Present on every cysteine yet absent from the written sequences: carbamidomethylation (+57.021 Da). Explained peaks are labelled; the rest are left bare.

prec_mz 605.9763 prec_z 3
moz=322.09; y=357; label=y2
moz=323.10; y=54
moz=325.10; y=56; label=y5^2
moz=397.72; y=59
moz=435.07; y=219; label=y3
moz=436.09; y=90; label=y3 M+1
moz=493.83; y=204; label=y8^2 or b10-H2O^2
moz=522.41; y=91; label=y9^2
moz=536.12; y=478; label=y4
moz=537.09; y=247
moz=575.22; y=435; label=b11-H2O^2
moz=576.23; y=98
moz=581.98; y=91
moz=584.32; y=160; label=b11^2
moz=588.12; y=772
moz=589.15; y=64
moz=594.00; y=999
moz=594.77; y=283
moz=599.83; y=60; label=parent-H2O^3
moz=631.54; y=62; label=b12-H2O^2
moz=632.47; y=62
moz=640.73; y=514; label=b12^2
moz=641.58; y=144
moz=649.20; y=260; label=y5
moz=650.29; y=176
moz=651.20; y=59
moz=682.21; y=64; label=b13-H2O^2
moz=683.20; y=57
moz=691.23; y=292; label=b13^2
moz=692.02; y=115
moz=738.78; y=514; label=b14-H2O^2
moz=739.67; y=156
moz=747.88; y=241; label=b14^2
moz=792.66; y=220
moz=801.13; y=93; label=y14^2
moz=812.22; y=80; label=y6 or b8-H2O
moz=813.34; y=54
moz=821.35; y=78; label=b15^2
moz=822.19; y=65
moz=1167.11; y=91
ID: ITTAEQEGSSYLTLFR [very strong, 99%]
Modified residues: none
Chemical formula: C80H126N20O28
Monoisotopic mass: 1814.9050 Da
Precursor error: +1.1 ppm
Intensity explained: 53%
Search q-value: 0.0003
Precursor neutral mass: 1814.907 Da

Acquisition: Protein digestion was performed with trypsin. Precursors were fragmented using CID. MS2 resolution: low (0.5 m/z tolerance).